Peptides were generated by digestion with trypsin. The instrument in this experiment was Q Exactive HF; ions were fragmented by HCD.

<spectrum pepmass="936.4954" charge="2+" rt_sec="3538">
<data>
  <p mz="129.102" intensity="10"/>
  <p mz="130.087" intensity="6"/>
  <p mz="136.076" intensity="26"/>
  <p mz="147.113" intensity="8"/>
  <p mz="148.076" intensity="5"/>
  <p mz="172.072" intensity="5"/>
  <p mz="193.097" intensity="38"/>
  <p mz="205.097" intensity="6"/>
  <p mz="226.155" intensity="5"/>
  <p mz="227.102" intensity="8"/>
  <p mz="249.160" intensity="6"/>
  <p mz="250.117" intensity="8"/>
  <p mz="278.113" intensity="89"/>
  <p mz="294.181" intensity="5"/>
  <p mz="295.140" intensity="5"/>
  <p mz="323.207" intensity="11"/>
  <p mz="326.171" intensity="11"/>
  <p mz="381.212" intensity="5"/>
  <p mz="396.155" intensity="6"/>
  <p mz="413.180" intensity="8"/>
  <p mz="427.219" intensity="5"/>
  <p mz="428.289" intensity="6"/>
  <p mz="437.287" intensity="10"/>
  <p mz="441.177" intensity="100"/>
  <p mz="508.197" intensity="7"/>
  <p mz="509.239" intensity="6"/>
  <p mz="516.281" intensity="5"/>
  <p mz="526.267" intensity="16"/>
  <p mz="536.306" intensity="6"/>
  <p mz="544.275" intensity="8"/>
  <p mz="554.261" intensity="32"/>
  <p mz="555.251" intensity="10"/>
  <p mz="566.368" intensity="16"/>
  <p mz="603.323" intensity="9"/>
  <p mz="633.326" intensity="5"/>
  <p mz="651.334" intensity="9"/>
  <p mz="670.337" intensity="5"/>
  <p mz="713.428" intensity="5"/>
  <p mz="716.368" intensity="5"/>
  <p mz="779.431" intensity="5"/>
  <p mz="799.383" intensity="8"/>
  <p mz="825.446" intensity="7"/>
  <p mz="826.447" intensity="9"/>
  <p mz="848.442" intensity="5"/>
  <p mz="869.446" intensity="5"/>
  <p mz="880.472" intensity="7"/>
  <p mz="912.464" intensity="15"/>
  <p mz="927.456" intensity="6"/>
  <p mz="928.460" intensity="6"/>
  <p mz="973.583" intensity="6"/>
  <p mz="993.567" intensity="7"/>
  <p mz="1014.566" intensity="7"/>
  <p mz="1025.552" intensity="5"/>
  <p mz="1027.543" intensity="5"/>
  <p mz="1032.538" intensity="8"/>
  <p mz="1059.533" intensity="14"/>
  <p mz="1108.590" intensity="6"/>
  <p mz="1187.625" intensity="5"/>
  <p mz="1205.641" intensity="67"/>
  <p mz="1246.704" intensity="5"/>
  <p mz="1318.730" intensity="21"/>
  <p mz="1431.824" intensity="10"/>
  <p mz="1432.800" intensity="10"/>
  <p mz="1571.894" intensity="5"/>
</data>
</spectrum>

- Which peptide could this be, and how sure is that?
  [+57.0215]-YGYILPDITKDELFK (prob. 90%)

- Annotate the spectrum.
  y1-H2O 129.102
y1-NH3 130.087
imm(Y) 136.076
y1 147.113
a1 193.097
a2 250.117
b2 278.113
y2 294.181
int LPD 326.171
a3 413.180
int PDIT 427.219
b3 441.177
a4 526.267
y4 536.306
b4 554.261
y10++ 603.323
y5-H2O 633.326
y5 651.334
int PDITKD 670.337
y6 779.431
y14++ 826.447
y7 880.472
y8 993.567
y9 1108.590
y10-H2O 1187.625
y10 1205.641
y11 1318.730
y12 1431.824

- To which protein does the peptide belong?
  Large ribosomal subunit protein uL15m (MRPL15, Q9P015), residues 240 to 254.

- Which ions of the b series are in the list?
  b2, b3 and b4.

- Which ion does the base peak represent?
  m/z 441.177 is due to b3, that is, the first 3 residues (YGY), charge 1+.